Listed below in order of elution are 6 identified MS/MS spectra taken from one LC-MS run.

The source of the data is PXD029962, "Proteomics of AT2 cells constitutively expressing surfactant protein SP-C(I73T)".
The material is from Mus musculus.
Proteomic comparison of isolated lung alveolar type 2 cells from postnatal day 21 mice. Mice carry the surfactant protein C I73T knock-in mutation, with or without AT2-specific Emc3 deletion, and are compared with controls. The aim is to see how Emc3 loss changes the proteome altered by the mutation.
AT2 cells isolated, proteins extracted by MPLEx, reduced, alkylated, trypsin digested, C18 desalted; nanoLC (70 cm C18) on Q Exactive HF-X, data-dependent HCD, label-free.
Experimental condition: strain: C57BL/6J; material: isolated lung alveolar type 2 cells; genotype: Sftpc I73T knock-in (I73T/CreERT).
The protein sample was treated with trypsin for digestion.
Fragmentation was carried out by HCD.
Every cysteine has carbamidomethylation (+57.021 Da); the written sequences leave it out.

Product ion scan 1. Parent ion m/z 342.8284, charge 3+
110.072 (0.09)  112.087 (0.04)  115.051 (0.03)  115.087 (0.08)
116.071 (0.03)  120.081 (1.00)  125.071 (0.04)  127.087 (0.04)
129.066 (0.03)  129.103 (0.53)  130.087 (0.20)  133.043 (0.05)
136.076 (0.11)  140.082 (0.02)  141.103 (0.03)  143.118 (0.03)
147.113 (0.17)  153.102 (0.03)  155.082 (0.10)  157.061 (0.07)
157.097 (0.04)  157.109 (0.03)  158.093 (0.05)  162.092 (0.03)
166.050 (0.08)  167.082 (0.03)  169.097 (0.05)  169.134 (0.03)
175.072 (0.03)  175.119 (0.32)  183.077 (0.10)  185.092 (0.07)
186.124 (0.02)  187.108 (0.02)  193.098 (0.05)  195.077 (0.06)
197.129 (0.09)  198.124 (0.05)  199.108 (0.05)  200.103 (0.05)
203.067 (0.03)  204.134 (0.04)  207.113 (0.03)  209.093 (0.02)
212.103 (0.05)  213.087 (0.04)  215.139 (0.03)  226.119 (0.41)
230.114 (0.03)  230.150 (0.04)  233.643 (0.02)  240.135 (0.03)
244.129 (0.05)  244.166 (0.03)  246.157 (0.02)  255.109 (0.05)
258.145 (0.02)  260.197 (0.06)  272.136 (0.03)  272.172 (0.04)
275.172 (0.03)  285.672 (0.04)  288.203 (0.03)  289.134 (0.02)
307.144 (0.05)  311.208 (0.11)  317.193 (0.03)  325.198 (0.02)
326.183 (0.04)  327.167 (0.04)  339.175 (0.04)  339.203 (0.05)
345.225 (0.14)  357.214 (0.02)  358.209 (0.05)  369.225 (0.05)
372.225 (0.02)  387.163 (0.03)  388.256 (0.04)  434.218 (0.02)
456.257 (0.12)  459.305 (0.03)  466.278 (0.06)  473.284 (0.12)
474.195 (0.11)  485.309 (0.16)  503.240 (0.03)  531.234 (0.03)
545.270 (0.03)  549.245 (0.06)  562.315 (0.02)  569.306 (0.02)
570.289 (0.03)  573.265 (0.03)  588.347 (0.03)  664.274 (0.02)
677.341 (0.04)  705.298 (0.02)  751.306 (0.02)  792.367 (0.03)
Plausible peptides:
1. FSDDRVCK: 99%
What each peak is: imm R-NH3 112.087; imm F 120.081; y1-H2O 129.103; y1-NH3 130.087; imm C(cam) 133.043; y1 147.113; a2 207.113; y2-H2O 289.134; y2 307.144; y5^2 339.175; internal-DDR 387.163; internal-SDDR 474.195; internal-DRVC 531.234; y4 562.315; y5 677.341; y6 792.367

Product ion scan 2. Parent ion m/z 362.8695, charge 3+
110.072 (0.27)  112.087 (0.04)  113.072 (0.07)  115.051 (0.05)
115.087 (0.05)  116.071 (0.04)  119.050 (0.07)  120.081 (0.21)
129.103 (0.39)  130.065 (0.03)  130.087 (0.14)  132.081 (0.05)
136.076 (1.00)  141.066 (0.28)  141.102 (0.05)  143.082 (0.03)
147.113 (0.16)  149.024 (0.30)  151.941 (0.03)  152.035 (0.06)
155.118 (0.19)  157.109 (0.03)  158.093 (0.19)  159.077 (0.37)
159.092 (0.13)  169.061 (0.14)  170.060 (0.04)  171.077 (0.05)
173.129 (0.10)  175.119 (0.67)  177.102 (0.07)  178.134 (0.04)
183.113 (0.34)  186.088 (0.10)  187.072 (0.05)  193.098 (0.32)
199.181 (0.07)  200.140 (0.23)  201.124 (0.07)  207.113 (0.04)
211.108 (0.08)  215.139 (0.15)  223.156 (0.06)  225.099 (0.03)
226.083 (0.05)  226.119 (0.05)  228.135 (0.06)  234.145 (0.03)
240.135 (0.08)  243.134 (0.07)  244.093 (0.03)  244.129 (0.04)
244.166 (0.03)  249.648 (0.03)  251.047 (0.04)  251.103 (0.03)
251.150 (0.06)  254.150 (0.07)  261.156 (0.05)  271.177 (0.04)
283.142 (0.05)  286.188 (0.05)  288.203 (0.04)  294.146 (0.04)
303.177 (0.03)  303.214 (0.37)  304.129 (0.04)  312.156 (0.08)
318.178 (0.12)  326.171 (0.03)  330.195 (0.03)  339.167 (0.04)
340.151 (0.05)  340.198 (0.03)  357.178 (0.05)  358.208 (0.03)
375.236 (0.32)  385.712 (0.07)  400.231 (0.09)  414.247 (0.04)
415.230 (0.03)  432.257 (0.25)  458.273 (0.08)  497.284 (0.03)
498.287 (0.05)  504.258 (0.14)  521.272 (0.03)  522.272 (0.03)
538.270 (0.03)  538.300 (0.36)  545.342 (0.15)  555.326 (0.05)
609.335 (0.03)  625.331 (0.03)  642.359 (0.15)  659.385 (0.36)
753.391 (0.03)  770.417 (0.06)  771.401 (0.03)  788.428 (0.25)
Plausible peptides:
1. ANLENLEKR: 99%
What each peak is: imm R-NH3 112.087; y1-H2O 157.109; a2 158.093; b2-NH3 169.061; y1 175.119; b2 186.088; a3 271.177; y2-NH3 286.188; y2 303.214; y5^2 330.195; internal-NLE-H2O 339.167; internal-NLE 357.178; y6-H2O^2 385.712; y3-H2O 414.247; y3-NH3 415.230; y3 432.257; y4 545.342; y5-NH3 642.359; y5 659.385; y6-H2O 770.417; y6-NH3 771.401; y6 788.428

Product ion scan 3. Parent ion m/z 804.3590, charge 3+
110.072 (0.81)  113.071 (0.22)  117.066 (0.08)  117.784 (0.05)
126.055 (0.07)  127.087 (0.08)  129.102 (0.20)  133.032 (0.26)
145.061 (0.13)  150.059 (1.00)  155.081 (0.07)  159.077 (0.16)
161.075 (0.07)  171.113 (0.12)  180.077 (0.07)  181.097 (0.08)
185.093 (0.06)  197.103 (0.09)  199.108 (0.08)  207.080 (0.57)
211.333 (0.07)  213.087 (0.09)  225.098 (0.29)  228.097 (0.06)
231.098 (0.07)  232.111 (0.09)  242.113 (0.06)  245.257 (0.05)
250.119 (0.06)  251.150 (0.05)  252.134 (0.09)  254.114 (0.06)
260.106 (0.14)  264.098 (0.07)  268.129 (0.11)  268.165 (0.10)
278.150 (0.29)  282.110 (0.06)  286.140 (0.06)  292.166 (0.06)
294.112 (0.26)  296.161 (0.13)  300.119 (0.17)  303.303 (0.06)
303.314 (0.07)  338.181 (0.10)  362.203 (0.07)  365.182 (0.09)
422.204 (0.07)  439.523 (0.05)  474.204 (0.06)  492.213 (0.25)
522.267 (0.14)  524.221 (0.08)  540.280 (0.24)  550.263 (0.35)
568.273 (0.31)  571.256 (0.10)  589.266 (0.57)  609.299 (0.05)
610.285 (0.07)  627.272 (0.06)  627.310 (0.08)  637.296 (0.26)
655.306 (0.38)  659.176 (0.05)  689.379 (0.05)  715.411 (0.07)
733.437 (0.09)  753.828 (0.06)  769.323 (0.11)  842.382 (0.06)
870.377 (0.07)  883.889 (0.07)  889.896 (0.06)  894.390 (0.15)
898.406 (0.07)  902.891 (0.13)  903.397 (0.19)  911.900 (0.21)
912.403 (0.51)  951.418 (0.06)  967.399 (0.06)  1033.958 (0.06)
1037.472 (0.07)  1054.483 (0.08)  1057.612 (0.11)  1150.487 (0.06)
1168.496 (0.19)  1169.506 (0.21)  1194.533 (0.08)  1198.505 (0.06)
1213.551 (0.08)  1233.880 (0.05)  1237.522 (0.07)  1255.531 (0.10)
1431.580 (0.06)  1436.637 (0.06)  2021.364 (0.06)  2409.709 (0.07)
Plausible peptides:
1. ETSLHSPSNTSASHSQGGGPPTSGM: 90%
What each peak is: imm H 110.072; internal-SG-CO 117.066; internal-GP-CO 127.087; internal-SG 145.061; y1 150.059; internal-GP 155.081; internal-SA 159.077; internal-PT-CO 171.113; internal-PT-H2O 181.097; internal-SP 185.093; internal-HS-CO 197.103; internal-PT 199.108; y2 207.080; b2-H2O 213.087; internal-HS 225.098; b2 231.098; internal-LH 251.150; internal-GPP 252.134; internal-PTS-H2O 268.129; internal-PPT-H2O 278.150; internal-PTS 286.140; y3 294.112; internal-PPT 296.161; b3-H2O 300.119; internal-SLH 338.181; y5-H2O 474.204; y5 492.213; a5 540.280; b5-H2O 550.263; b5 568.273; b11^2 571.256; y6 589.266; a6 627.310; b6-H2O 637.296; b6 655.306; b15-NH3^2 753.828; y10-H2O 870.377; b19-H2O^2 902.891; b19-NH3^2 903.397; b19^2 911.900; b20-H2O^2 951.418; b10 1054.483; b12-H2O 1194.533; b14 1436.637

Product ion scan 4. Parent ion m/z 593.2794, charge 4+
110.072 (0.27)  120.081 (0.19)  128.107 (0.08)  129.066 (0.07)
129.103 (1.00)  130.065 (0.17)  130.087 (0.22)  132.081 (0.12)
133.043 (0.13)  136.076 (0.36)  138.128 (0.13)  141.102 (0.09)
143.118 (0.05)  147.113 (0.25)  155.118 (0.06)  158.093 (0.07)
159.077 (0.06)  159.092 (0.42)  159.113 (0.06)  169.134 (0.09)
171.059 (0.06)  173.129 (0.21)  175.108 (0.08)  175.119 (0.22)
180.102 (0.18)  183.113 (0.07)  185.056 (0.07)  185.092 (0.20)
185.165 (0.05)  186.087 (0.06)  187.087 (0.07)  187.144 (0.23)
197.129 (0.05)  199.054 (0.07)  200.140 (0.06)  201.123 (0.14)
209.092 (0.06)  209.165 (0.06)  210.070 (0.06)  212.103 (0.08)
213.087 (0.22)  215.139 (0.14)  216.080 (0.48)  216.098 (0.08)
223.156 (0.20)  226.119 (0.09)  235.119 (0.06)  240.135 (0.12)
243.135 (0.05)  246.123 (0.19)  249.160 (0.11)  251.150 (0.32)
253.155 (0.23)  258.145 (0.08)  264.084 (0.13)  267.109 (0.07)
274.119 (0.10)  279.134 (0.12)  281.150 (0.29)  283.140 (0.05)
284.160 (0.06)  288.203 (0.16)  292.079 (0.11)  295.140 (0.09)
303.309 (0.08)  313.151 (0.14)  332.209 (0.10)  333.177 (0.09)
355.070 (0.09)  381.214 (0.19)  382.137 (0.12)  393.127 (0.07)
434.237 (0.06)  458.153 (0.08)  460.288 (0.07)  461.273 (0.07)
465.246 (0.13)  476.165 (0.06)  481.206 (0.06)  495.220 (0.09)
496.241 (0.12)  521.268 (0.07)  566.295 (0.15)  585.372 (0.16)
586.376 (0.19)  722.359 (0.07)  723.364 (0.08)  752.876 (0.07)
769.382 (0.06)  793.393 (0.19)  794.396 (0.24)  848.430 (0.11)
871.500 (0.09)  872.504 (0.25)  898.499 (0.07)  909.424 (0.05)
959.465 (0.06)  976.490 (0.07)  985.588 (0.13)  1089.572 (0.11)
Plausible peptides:
1. CMTTVSWDGDKLQCVQKGEK: 90%
What each peak is: y1-H2O 129.103; y1-NH3 130.087; a1 133.043; y1 147.113; imm W 159.092; y2-H2O 258.145; a2 264.084; b2 292.079; y3 333.177; b3 393.127; y4 461.273; b4-H2O 476.165; y13^2 752.876; y7 848.430; y8-NH3 959.465; y8 976.490; y9 1089.572

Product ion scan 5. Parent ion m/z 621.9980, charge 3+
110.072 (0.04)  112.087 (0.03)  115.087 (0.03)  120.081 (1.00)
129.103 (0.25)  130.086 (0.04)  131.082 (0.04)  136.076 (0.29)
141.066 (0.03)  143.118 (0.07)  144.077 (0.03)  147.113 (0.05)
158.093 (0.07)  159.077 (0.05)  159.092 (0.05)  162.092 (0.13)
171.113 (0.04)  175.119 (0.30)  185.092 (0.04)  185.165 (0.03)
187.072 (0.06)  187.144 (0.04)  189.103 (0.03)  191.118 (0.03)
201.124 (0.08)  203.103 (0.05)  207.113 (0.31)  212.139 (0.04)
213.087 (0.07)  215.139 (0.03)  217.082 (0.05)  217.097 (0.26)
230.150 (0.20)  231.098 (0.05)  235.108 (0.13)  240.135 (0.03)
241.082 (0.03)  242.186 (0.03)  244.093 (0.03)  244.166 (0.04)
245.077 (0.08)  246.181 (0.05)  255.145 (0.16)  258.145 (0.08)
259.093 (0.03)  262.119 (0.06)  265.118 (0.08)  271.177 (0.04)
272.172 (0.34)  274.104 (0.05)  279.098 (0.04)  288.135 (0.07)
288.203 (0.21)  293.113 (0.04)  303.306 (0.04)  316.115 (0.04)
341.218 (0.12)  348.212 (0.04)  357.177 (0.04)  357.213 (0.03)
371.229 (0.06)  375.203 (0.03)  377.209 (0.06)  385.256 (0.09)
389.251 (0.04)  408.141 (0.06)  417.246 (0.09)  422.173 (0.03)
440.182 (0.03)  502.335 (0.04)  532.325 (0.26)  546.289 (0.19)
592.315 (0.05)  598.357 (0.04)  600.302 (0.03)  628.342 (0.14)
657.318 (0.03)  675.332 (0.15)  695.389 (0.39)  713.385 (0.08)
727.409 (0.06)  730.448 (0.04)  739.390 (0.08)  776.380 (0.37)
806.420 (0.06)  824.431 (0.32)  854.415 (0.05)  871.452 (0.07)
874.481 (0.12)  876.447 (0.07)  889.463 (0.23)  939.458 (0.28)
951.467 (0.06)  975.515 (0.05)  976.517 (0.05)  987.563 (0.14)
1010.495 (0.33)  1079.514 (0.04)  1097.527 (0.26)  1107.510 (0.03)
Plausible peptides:
1. LKDLGADYVLTEEELR: 99%
What each peak is: imm R-NH3 112.087; imm Y 136.076; y1-NH3 158.093; y1 175.119; b2 242.186; internal-GAD 244.093; y2-NH3 271.177; y2 288.203; internal-DLGA 357.177; b3 357.213; y3 417.246; y4 546.289; b6 598.357; y5-H2O 657.318; y5 675.332; b7 713.385; y6 776.380; y7-H2O 871.452; b8 876.447; y7 889.463; b9 975.515; b9 13C 976.517
Likely co-fragmented peptide: FSADEYFIPR, 2+, precursor 622.80. Ions: b2 235.108; y2 272.172; y3 385.256; y4 532.325; y5 695.389; y6 824.431; y7 939.458; y8 1010.495; y9 1097.527

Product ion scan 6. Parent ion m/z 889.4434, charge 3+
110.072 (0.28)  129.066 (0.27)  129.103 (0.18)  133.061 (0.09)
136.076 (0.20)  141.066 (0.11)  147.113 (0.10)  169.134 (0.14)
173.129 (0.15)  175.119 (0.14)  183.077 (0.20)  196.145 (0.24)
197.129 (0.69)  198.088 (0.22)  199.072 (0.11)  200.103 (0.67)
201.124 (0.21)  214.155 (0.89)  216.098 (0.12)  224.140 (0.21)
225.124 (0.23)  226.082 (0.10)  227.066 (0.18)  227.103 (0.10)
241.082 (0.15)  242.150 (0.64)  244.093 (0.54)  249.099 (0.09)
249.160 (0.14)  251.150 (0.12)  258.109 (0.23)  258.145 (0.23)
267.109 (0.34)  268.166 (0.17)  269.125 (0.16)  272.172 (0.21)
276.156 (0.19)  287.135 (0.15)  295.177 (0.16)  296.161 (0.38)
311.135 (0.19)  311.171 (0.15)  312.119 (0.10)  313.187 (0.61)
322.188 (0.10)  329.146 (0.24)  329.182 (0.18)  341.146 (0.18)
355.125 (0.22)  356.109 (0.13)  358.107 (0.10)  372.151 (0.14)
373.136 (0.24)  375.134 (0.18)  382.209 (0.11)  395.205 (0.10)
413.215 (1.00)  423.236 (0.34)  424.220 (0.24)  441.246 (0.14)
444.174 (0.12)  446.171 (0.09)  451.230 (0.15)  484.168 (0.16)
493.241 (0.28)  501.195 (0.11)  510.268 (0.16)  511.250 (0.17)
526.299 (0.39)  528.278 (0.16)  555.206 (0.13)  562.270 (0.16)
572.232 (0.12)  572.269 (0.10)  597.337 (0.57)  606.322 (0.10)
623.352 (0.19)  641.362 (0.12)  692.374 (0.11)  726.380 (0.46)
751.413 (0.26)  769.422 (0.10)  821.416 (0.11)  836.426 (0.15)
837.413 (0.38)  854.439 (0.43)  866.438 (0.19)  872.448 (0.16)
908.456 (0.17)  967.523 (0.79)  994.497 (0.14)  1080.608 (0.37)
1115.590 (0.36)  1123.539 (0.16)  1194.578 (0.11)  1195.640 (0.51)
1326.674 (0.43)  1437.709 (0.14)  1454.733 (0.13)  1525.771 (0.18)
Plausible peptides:
1. QLAQSLQDQEAQMDILQEALHEK: 99%
What each peak is: imm H 110.072; y1-H2O 129.103; y1 147.113; internal-SL-CO 173.129; internal-QS-H2O 198.088; internal-AQ 200.103; internal-SL 201.124; a2 214.155; internal-QS 216.098; b2-H2O 224.140; b2-NH3 225.124; b2 242.150; internal-QD 244.093; internal-HE-H2O 249.099; internal-LH 251.150; internal-QE 258.109; y2-H2O 258.145; internal-HE 267.109; internal-AQS-H2O 269.125; y2 276.156; internal-AQS 287.135; b3-H2O 295.177; b3-NH3 296.161; internal-QEA-H2O 311.135; internal-QSL-H2O 311.171; b3 313.187; internal-ALH 322.188; internal-QEA 329.146; internal-QSL 329.182; internal-DQE-H2O 355.125; internal-QDQ 372.151; internal-DQE 373.136; internal-QMD 375.134; y3-H2O 395.205; y3 413.215; b4-H2O 423.236; b4-NH3 424.220; b4 441.246; internal-DQEA 444.174; internal-AQMD 446.171; internal-EALH 451.230; internal-QDQE 501.195; b5-H2O 510.268; b5-NH3 511.250; y4 526.299; b5 528.278; y5 597.337; b6-H2O 623.352; b6 641.362; y6 726.380; b7-H2O 751.413; b7 769.422; y7-H2O 836.426; y7-NH3 837.413; y7 854.439; b8-H2O 866.438; y8 967.523; b9-H2O 994.497; y9 1080.608; b10-H2O 1123.539; b11-H2O 1194.578; y10 1195.640; y11 1326.674; y12-NH3 1437.709; y12 1454.733; y13 1525.771